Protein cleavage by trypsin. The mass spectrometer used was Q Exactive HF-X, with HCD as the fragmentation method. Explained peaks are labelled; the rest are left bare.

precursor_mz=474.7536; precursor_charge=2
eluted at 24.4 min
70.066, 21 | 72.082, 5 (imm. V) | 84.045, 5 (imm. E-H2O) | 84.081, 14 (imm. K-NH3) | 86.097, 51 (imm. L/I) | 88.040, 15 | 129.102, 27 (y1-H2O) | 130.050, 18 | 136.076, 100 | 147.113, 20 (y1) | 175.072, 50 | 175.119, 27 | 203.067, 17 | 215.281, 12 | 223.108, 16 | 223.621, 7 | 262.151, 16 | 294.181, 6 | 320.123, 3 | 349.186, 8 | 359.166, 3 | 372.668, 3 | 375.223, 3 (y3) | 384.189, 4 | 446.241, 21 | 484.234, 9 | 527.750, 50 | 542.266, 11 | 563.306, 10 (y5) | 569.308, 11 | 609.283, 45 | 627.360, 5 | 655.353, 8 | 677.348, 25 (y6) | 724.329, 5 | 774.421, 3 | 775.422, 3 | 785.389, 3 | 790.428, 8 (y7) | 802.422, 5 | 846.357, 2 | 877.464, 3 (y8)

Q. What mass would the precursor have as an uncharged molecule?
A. The expression (m/z − 1.00728) × 2 evaluates to 947.493 Da.

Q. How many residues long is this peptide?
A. The peptide is 9 residues long.

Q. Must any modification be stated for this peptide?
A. No, nothing to report.

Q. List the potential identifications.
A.
1. ASLNSTVEK [0.99]

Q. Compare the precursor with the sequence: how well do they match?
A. The calculated value is m/z 474.7535, and the resulting error is +0.3 ppm.

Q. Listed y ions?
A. y1, y3, y5, y6, y7 and y8.

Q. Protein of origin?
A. Uveal autoantigen with coiled-coil domains and ankyrin repeats (Uaca, Q8CGB3), residues 872 to 880.